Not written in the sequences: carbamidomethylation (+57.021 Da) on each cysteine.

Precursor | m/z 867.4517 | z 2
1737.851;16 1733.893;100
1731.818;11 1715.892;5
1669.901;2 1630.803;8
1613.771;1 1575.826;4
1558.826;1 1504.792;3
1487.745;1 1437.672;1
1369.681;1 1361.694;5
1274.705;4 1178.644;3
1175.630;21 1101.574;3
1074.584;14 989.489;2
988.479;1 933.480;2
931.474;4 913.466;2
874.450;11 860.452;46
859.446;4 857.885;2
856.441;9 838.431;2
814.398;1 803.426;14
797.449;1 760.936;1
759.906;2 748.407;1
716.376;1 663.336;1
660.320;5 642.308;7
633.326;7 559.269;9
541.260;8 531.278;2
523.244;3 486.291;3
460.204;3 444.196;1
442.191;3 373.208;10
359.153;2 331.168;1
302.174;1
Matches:
  SAAETVTK[hydroxyisobutyryl]GGIM[Oxidation]LPEK (prob. 90%)
Monoisotopic mass: 1732.8917 Da | Bond coverage: 11 of 15 | Measured neutral mass: 1732.889 Da | Order taken from the database: S1-A2, G10-I11, P14-K16
Identified fragments: {"373.208": "y3", "486.291": "y4", "633.326": "y5", "803.426": "y7", "860.452": "y8", "1074.584": "y9", "1175.630": "y10", "1274.705": "y11", "1504.792": "y13", "1575.826": "y14", "359.153": "b4", "460.204": "b5", "559.269": "b6", "660.320": "b7", "874.450": "b8", "931.474": "b9", "1101.574": "b11", "1361.694": "b13", "442.191": "b5-H2O", "541.260": "b6-H2O", "642.308": "b7-H2O", "856.441": "b8-H2O", "913.466": "b9-H2O", "531.278": "a6", "1733.893": "precursor"}

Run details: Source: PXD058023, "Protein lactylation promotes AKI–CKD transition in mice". Species: Mus musculus. Sample details: material: kidney. The protease here was trypsin. Instrument of acquisition: timsTOF Pro. Fragment m/z values are singly charged equivalents where a charge could be assigned, and as recorded otherwise.